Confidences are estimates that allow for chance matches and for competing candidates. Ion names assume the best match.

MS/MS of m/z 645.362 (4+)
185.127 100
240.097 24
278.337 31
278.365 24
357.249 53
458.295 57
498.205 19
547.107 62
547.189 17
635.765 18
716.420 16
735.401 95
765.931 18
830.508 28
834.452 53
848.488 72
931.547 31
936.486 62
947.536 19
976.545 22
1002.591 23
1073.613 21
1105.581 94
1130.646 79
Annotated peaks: 830.508 = y9, 931.547 = y10, 1002.591 = y11, 1073.613 = y12, 1130.646 = y13, 185.127 = b2, 936.486 = b11
Suggested sequence: IASGAAHATVGIAGTGIGAATGVATGGLKK
Posterior probability: 60%
Alternatives: none found
Measured neutral mass: 2577.419 Da

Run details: Taxonomy: Saccharomyces cerevisiae. Recorded for this sample: strain: BY4741; material: cells; genotype: NAT3-protein A tagged; treatment: bait Nat3p (NatB); extract: IgG affinity purification of translating ribosomes (sel-TRAP). The protease here was trypsin. Tandem mass spectra were obtained on Q Exactive by means of HCD fragmentation.